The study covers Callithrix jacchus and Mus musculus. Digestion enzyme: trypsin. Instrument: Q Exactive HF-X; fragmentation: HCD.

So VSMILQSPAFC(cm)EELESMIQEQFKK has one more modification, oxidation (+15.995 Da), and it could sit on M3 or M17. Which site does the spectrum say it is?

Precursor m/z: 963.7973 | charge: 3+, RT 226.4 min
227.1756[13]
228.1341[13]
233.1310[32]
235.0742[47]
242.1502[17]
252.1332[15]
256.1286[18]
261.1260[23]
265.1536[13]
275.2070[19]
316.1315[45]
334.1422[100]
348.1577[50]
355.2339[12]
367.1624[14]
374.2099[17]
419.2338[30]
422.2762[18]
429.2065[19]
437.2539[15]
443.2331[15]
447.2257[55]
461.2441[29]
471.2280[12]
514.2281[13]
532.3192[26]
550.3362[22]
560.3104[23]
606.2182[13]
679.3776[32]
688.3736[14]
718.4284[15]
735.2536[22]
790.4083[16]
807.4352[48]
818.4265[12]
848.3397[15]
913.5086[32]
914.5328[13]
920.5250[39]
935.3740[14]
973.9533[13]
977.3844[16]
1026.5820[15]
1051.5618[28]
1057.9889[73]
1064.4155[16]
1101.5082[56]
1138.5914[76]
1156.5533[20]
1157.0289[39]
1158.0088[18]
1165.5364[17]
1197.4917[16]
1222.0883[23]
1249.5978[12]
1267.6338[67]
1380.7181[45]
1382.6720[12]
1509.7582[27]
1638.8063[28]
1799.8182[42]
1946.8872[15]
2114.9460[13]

The modification is located at M3, i.e. VSM(ox)ILQSPAFC(cm)EELESMIQEQFKK. Looking at b3 at 334.1422, y17++ at 1057.9889 and y9 at 1138.5914, the match is with M3, not with M17.

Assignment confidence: very strong, 99%
Fragment annotation: int(IL) = 227.18; int(M(ox)I-CO) = 233.13; int(SM(ox)) = 235.07; int(LQ) = 242.15; int(SPA) = 256.13; int(M(ox)I) = 261.13; y2 = 275.21; b3-H2O = 316.13; b3 = 334.14; int(SM(ox)I) = 348.16; int(ILQ) = 355.23; int(M(ox)IL) = 374.21; a4 = 419.23; y3 = 422.28; b4 = 447.23; int(SM(ox)IL) = 461.24; a5 = 532.32; y4 = 550.34; b5 = 560.31; int(PAFC(cm)E) = 606.22; y5 = 679.38; b6 = 688.37; y6-NH3 = 790.41; y6 = 807.44; y7 = 920.53; y15++ = 973.95; y8 = 1051.56; y17++ = 1057.99; y18++ = 1101.51; y9 = 1138.59; y19-NH3++ = 1157.03; y19++ = 1165.54; y20++ = 1222.09; y10 = 1267.63; y11 = 1380.72; y12 = 1509.76; y13 = 1638.81; y14 = 1799.82; y15 = 1946.89